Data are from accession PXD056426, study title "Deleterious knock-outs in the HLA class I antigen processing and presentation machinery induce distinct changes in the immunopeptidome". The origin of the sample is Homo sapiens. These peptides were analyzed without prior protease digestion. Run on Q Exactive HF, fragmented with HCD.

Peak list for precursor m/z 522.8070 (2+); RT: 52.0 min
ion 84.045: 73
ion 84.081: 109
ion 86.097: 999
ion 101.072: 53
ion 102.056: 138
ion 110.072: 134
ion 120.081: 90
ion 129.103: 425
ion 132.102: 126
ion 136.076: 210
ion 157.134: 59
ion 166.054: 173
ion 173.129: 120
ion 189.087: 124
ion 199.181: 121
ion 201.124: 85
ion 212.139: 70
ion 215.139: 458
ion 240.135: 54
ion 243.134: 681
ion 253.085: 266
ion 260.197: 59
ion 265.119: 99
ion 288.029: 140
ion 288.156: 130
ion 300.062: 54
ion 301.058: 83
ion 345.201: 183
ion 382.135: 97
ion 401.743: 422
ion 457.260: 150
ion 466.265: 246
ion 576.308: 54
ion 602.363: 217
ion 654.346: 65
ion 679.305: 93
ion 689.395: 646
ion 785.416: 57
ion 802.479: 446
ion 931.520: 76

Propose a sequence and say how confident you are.
LEISGKERL (99%)

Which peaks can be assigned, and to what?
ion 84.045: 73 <imm E-H2O>
ion 84.081: 109 <imm K-NH3>
ion 86.097: 999 <imm L/I>
ion 101.072: 53 <unassigned>
ion 102.056: 138 <imm E>
ion 110.072: 134 <unassigned>
ion 120.081: 90 <unassigned>
ion 129.103: 425 <unassigned>
ion 132.102: 126 <y1>
ion 136.076: 210 <unassigned>
ion 157.134: 59 <unassigned>
ion 166.054: 173 <unassigned>
ion 173.129: 120 <IS-CO internal>
ion 189.087: 124 <unassigned>
ion 199.181: 121 <unassigned>
ion 201.124: 85 <IS internal>
ion 212.139: 70 <unassigned>
ion 215.139: 458 <a2>
ion 240.135: 54 <unassigned>
ion 243.134: 681 <b2>
ion 253.085: 266 <unassigned>
ion 260.197: 59 <unassigned>
ion 265.119: 99 <unassigned>
ion 288.029: 140 <unassigned>
ion 288.156: 130 <unassigned>
ion 300.062: 54 <unassigned>
ion 301.058: 83 <unassigned>
ion 345.201: 183 <y6²⁺>
ion 382.135: 97 <unassigned>
ion 401.743: 422 <y7²⁺>
ion 457.260: 150 <b8²⁺>
ion 466.265: 246 <y8²⁺>
ion 576.308: 54 <unassigned>
ion 602.363: 217 <y5>
ion 654.346: 65 <unassigned>
ion 679.305: 93 <unassigned>
ion 689.395: 646 <y6>
ion 785.416: 57 <unassigned>
ion 802.479: 446 <y7>
ion 931.520: 76 <y8>

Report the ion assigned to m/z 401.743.
The signal at m/z 401.743 is annotated y7²⁺: the last 7 residues (ISGKERL), charge 2+.